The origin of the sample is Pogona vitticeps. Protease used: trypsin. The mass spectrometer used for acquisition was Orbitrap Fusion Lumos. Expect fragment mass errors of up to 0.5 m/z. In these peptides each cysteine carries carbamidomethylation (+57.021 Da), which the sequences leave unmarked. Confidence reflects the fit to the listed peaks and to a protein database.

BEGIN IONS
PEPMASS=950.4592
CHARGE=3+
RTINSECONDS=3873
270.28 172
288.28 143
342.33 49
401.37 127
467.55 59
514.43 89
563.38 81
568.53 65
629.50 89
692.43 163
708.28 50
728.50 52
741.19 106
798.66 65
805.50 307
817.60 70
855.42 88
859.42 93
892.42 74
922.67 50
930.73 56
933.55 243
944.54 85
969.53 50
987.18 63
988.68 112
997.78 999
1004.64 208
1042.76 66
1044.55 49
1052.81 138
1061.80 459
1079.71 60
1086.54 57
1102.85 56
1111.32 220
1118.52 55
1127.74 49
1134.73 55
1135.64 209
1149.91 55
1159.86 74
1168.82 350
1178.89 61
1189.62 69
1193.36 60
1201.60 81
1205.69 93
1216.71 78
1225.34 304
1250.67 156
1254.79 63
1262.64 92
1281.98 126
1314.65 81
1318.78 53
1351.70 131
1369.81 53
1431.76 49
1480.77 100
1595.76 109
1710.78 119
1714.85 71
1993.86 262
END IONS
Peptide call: SSLLLDVKPWDDETDMAKLEECVR, probability 99%
Calculated mass: 2848.3623 Da
Precursor mass error: -2.3 ppm
From protein: Elongation factor 1-beta (EEF1B2, A0A6J0SJ64)
Protein positions: 139-162
Explained peaks: {"563.38": "y(4)", "692.43": "y(5)", "805.50": "y(6)", "933.55": "y(7)", "467.55": "y(7)^2+", "1004.64": "y(8)", "1135.64": "y(9)", "568.53": "y(9)^2+", "1250.67": "y(10)", "1351.70": "y(11)", "1480.77": "y(12)", "1595.76": "y(13)", "798.66": "y(13)^2+", "1710.78": "y(14)", "1993.86": "y(16)", "997.78": "y(16)^2+", "1061.80": "y(17)^2+", "708.28": "y(17)^3+", "1111.32": "y(18)^2+", "1168.82": "y(19)^2+", "1225.34": "y(20)^2+", "1281.98": "y(21)^2+", "288.28": "b(3)", "401.37": "b(4)", "514.43": "b(5)", "629.50": "b(6)", "728.50": "b(7)", "1254.79": "b(11)", "1369.81": "b(12)", "1714.85": "b(15)", "1079.71": "b(19)^2+", "1118.52": "y(9)-NH3", "988.68": "y(16)-H2O^2+", "1052.81": "y(17)-H2O^2+", "270.28": "b(3)-H2O", "944.54": "precursor-H2O^3+"}